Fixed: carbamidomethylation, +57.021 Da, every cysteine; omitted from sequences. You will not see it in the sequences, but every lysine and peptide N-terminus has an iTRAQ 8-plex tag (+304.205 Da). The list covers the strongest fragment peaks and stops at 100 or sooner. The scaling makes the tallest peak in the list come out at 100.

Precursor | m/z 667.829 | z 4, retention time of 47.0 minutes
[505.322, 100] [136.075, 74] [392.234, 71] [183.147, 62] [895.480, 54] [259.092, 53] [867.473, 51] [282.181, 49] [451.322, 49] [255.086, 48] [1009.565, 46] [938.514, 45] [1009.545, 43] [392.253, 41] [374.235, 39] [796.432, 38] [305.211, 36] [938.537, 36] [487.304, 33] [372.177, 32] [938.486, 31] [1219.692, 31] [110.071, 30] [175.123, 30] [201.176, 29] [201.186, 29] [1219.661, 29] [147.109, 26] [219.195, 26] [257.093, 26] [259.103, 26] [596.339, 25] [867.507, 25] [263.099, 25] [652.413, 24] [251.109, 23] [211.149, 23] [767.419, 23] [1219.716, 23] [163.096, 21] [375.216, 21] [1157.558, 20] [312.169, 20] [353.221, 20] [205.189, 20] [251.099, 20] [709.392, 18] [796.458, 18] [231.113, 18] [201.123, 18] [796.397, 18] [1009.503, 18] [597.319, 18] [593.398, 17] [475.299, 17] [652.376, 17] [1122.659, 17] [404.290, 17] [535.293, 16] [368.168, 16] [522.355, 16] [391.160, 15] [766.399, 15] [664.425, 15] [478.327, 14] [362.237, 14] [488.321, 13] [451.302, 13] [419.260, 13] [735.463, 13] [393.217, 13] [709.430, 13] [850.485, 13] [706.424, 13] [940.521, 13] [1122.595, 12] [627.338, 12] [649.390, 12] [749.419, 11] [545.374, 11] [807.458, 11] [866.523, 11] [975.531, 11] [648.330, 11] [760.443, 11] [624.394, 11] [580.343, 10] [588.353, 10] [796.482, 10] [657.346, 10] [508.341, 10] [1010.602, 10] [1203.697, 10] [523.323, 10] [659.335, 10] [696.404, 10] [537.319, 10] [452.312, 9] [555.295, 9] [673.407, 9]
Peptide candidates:
1) SIFDQFDYEPIAAASLGQVHR 99%
Modified residues: only the fixed ones
Explained intensity: 37%
Bond coverage: 16 of 20
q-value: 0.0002
Measured neutral mass: 2667.287 Da
Order taken from the database: F6-D7, Y8-E9, G17-V19
Annotated peaks: imm. H 110.071 | imm. Y 136.075 | y1 175.123 | int PIA 282.181 | whole tag 305.211 | y2 312.169 | int PIAA 353.221 | int FDQ 391.160 | b1 392.253 | b2-H2O 487.304 | b2 505.322 | y5 596.339 | a3 624.394 | b3 652.413 | y6 709.392 | b4-H2O 749.419 | b4 767.419 | y7 796.432 | y8-NH3 850.485 | y8 867.473 | b5 895.480 | y9 938.514 | y10 1009.545 | y11 1122.659 | b7 1157.558 | y12 1219.692

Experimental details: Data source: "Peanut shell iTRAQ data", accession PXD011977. The sample under study is from Arachis hypogaea. Recorded for this sample: run type: fraction series; material: shell; extract: high-pH reversed-phase peptide fraction; itraq channels: mixed treatment conditions. Enzyme used for proteolysis: trypsin. Spectra from TripleTOF 5600.